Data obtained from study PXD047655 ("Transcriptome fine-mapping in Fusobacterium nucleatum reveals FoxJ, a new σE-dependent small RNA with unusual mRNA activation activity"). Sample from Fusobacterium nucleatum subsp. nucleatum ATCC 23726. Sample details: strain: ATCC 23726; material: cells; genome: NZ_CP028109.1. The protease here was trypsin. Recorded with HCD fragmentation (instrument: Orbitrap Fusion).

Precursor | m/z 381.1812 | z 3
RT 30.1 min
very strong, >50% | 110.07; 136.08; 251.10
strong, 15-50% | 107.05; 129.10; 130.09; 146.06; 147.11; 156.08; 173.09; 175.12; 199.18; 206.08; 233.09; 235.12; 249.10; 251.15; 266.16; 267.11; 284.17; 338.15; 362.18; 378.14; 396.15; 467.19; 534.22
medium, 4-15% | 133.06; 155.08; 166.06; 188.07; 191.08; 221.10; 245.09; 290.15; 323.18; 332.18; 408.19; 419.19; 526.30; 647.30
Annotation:
mz,ion
147.11,y1 +K
284.17,y2 +H
526.30,y4 +EI
332.18,y5++ +H
129.10,y1-H2O
130.09,y1-NH3
266.16,y2-H2O
323.18,y5-H2O++
251.10,a2
249.10,internal EH-H2O
251.15,internal IH
267.11,internal EH
338.15,internal AEH
378.14,internal EHE-H2O
396.15,internal EHE
467.19,internal AEHE
110.07,imm(H)
136.08,imm(Y)
Likeliest peptide: DYAEHEIHK - firm, 98%
Modified residues: none
Elemental formula: C50H72N14O17
Precursor error: +1.6 ppm
Matched intensity: 65%
Cleavages seen: 4 of 8
From protein: Sigma-70 region 2 (HMPREF0397_0658, D5RBS3)
Protein's organism: Fusobacterium nucleatum
Neutral mass: 1140.522 Da